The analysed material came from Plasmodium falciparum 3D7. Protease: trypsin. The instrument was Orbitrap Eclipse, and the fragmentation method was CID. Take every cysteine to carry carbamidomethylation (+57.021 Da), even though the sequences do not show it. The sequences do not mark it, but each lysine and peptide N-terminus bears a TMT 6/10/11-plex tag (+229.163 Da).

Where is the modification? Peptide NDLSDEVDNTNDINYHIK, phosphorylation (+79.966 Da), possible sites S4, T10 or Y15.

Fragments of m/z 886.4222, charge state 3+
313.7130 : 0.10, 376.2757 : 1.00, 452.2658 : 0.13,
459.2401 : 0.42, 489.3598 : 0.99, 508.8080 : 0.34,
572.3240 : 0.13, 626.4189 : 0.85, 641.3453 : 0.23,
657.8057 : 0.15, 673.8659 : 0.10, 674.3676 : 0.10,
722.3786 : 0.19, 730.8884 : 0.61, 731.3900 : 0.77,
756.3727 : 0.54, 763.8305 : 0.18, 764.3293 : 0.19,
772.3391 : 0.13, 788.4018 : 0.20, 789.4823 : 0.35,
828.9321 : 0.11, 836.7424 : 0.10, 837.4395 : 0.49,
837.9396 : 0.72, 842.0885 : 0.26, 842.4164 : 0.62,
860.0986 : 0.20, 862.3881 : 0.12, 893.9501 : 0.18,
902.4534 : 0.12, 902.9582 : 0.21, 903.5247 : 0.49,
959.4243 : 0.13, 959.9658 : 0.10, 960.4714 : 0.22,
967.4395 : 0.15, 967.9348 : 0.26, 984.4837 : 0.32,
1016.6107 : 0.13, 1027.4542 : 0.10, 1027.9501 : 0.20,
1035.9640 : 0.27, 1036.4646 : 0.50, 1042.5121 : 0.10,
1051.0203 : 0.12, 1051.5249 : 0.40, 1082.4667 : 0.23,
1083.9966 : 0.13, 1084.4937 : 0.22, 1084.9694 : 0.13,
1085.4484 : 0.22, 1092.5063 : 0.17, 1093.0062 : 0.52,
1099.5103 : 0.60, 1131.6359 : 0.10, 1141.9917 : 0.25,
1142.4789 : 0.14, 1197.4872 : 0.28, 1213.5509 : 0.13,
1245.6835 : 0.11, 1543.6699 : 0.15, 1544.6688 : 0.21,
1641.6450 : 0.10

What is seen for y10++ at 730.8884, y12++ at 837.9396 and b8 at 1197.4872 fits S4 and does not fit T10. Localization to S4 is in line with y10++ at 730.8884, y12++ at 837.9396 and y5 at 903.5247; localization to Y15 is not. Result: site S4, NDLS(+79.97)DEVDNTNDINYHIK.

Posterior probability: 99%
Assignments: y1 at 376.2757; y2 at 489.3598; y3 at 626.4189; y3++ at 313.7130; y4 at 789.4823; y5 at 903.5247; y5++ at 452.2658; y6 at 1016.6107; y6++ at 508.8080; y7 at 1131.6359; y8 at 1245.6835; y9++ at 673.8659; y10++ at 730.8884; y11++ at 788.4018; y12++ at 837.9396; y13++ at 902.4534; y14++ at 959.9658; b2 at 459.2401; b3 at 572.3240; b7 at 1082.4667; b8 at 1197.4872; b12 at 1641.6450; y10-NH3++ at 722.3786; y12-H2O++ at 828.9321; y13-NH3++ at 893.9501; y16-H3PO4++ at 1051.0203; b4-H3PO4 at 641.3453; b5-H3PO4 at 756.3727; b7-H3PO4 at 984.4837; b8-H3PO4 at 1099.5103; b9-H3PO4 at 1213.5509; b12-H3PO4 at 1543.6699; b16-H3PO4++ at 1035.9640; b17-H3PO4++ at 1092.5063; y9++ isotope at 674.3676; y10++ isotope at 731.3900; y13++ isotope at 902.9582; y14++ isotope at 960.4714; b16-H3PO4++ isotope at 1036.4646; b12-H3PO4 isotope at 1544.6688